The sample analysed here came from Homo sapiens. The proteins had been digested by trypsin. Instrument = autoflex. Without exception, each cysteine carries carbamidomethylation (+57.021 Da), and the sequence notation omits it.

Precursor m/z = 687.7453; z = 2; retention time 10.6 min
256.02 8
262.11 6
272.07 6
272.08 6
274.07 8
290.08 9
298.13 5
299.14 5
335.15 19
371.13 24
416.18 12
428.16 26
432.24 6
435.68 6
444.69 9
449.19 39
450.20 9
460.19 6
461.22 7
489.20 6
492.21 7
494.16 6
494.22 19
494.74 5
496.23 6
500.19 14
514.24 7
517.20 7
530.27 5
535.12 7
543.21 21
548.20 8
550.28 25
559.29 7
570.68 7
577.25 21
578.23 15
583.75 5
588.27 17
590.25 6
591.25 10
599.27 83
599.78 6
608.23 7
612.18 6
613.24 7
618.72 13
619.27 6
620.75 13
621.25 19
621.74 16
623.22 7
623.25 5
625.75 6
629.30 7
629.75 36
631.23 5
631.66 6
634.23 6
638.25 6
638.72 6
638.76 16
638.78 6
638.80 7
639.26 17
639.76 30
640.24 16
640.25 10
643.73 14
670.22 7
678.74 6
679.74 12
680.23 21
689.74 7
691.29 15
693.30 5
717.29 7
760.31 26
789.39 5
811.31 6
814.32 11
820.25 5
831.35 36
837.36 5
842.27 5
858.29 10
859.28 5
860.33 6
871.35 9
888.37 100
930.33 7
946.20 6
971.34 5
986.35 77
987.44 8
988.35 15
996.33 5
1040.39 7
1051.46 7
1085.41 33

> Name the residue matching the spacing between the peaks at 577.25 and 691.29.
Gap: 114.04 | Match: asparagine (N) | Residue mass: 114.04

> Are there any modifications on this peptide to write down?
Yes, the peptide is modified: phosphorylation on S6.

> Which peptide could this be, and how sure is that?
1. ECVGAS[Phospho]NQNCR (confident)

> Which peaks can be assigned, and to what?
272.07 b2-H2O+ | 290.08 b2+ | 335.15 y2+ | 371.13 b3-H2O+ | 416.18 y7-H3PO4++ | 428.16 b4-H2O+ | 444.69 y8-H3PO4++ | 449.19 y3+ | 494.22 y9-H3PO4++ | 517.20 b5+ | 543.21 y9++ | 577.25 y4+ | 623.22 y10++ | 638.76 precursor-H3PO4++ | 639.26 precursor-H3PO4++ isotope | 678.74 precursor-H2O++ | 691.29 y5+ | 760.31 y6-H3PO4+ | 831.35 y7-H3PO4+ | 858.29 y6+ | 888.37 y8-H3PO4+ | 986.35 y8+ | 987.44 y9-H3PO4+ | 1085.41 y9+